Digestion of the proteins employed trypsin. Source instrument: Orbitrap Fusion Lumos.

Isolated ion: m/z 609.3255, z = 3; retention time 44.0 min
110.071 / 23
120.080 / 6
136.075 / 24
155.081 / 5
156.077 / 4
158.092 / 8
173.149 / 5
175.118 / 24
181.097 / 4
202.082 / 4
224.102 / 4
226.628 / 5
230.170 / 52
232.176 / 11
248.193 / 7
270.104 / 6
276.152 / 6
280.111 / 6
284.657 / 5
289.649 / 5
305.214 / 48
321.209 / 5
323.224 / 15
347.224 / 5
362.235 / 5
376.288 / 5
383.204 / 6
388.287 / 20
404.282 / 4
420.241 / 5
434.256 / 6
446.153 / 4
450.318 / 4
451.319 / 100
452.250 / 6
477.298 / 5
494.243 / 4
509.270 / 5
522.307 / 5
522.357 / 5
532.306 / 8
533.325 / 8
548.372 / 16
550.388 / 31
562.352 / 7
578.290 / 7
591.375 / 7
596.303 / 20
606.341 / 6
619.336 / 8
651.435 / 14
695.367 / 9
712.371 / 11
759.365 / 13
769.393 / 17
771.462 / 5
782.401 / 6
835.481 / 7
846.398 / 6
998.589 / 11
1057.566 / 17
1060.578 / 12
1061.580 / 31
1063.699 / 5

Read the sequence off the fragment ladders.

Precursor (3+) at m/z 609.3255: neutral mass 1824.955 Da.

The y ladder begins at 19.018 (water plus a proton) and is read from the C-terminus:
y1 451.319: +432.301 = K(+304.21)
y2 550.388: +99.069 = V
y3 651.435: +101.047 = T
From the last y ion up to MH+: 1174.53 = a gap (residues unknown)

b series, read from the N-terminus, beginning at a proton (1.007):
b1 452.250: +451.243 = M(+15.99) with the terminal +304.21
b2 509.270: +57.020 = G
b3 596.303: +87.033 = S
b4 759.365: +163.062 = Y
b5 846.398: +87.033 = S

Across the two ladders, b 846.398 to the complement of y 651.435: 329.14 = a gap (residues unknown)

These singly charged ions give only part of the sequence: (+304.21)-M(+15.99)GSYS<329.14>TVK(+304.21).

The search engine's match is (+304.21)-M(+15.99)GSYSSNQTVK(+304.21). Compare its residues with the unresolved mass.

329.14 Da is SNQ, whose residues add up to 329.134.
Total: 1824.954 Da calculated, 1824.955 Da from the precursor.

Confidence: firm
Peak annotations: 451.319 -> y1 +K(+304.21); 550.388 -> y2 +V; 651.435 -> y3 +T; 452.250 -> b1 +(+304.21)-M(+15.99); 509.270 -> b2 +G; 596.303 -> b3 +S; 759.365 -> b4 +Y; 846.398 -> b5 +S; 532.306 -> b3-CH4SO; 578.290 -> b3-H2O; 695.367 -> b4-CH4SO; 782.401 -> b5-CH4SO; 136.075 -> Y immonium; 305.214 -> whole tag